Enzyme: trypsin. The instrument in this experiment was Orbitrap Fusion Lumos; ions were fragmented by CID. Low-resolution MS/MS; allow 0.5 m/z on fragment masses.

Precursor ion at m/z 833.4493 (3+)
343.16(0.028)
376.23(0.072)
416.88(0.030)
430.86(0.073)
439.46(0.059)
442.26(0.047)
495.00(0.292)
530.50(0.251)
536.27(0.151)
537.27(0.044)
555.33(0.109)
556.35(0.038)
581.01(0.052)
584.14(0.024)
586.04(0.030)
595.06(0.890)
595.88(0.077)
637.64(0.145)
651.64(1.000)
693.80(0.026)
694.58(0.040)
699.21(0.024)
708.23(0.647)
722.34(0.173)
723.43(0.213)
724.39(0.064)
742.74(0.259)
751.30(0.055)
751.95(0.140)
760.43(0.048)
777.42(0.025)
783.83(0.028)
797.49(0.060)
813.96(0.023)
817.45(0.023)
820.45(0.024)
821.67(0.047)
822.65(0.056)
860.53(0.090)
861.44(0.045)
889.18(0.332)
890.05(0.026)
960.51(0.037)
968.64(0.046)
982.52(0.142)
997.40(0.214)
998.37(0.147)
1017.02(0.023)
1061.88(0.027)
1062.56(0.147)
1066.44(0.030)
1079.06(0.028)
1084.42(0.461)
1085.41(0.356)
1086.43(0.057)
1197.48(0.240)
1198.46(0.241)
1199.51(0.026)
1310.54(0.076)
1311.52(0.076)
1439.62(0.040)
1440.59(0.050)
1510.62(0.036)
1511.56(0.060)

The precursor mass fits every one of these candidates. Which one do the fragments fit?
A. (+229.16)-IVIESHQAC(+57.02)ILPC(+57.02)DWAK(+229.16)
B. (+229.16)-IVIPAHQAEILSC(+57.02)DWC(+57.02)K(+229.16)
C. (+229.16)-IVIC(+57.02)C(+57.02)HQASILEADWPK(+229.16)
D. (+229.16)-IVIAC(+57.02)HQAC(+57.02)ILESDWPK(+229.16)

Answer: B

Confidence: very strong
Peak annotations: 343.16 b1, 376.23 y1, 430.86 b6(2+), 442.26 b2, 495.00 b7(2+), 530.50 b8(2+), 536.27 y2, 555.33 b3, 556.35 b3+i, 595.06 b9(2+), 651.64 b10(2+), 708.23 b11(2+), 722.34 y3, 723.43 b5, 724.39 b5+i, 742.74 b12-H2O(2+) or b12-NH3(2+), 751.95 b12(2+), 860.53 b6, 861.44 b6+i, 889.18 b14(2+), 982.52 b15(2+), 997.40 y5, 998.37 y5+i, 1066.44 y6-H2O, 1084.42 y6, 1085.41 y6+i, 1197.48 y7, 1310.54 y8, 1311.52 y8+i, 1439.62 y9, 1510.62 y10